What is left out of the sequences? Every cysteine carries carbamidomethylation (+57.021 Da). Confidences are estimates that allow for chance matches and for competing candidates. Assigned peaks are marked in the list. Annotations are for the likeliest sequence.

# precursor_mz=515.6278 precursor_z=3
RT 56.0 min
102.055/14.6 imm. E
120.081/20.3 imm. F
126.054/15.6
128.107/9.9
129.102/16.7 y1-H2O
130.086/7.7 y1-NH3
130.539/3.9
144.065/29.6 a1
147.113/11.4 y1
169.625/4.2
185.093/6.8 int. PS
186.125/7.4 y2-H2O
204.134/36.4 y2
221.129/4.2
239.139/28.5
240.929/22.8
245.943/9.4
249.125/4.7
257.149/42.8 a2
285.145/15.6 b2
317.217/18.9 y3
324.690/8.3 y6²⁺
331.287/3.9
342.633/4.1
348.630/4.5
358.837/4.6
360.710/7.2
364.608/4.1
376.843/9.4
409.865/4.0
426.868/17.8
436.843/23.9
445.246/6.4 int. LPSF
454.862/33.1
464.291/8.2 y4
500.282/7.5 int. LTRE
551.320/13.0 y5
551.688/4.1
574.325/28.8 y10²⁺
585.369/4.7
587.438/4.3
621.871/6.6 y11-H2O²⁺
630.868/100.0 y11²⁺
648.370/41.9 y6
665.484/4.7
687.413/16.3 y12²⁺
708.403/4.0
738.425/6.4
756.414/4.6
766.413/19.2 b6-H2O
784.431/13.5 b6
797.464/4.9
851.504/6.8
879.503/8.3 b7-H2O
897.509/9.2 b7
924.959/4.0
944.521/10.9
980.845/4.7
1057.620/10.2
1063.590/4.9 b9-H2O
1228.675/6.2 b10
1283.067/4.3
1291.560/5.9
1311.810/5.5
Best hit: [+42.0106]-ELLTRELPSFLGK (99%)
Modified residues: acetylation on the N-terminus
Chemical formula: C71H117N17O21
Calculated monoisotopic mass: 1543.8610 Da
Intensity explained: 63%
From protein: Protein S100-A4 (S100A4, P26447)
Stretches of unproven order: T4-E6

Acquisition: The sample was obtained from Homo sapiens. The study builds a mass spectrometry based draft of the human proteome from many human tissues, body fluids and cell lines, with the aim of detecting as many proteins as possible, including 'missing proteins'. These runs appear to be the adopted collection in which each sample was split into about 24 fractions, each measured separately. The protease here was trypsin. Which fragmentation method? HCD.